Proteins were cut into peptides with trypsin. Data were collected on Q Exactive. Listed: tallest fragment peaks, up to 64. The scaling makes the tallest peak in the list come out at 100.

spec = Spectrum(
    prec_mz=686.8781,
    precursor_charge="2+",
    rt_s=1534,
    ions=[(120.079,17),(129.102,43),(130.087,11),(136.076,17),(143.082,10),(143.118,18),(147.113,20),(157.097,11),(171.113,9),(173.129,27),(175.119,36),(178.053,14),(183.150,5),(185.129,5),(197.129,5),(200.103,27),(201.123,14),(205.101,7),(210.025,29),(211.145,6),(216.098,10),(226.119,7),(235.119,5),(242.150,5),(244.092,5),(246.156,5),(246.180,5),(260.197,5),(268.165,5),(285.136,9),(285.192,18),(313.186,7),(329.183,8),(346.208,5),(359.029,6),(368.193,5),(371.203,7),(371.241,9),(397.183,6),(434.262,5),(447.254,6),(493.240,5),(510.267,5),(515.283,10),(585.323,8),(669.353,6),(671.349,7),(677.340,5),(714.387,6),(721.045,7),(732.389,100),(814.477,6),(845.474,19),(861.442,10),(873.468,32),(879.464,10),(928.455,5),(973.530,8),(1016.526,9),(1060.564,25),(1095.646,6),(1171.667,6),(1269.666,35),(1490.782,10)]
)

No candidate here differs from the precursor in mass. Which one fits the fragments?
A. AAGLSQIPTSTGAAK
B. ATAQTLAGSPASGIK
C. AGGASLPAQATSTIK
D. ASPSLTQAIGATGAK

The answer is A.

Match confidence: 0.99
Fragment assignments: 147.113 = y1+, 346.208 = y4+, 447.254 = y5+, 732.389 = y8+, 845.474 = y9+, 973.530 = y10+, 1060.564 = y11+, 143.082 = b2+, 200.103 = b3+, 313.186 = b4+, 129.102 = y1-H2O+, 130.087 = y1-NH3+, 201.123 = y2-NH3+, 329.183 = y4-NH3+, 510.267 = b6-H2O+, 285.192 = a4+, 242.150 = int. AGL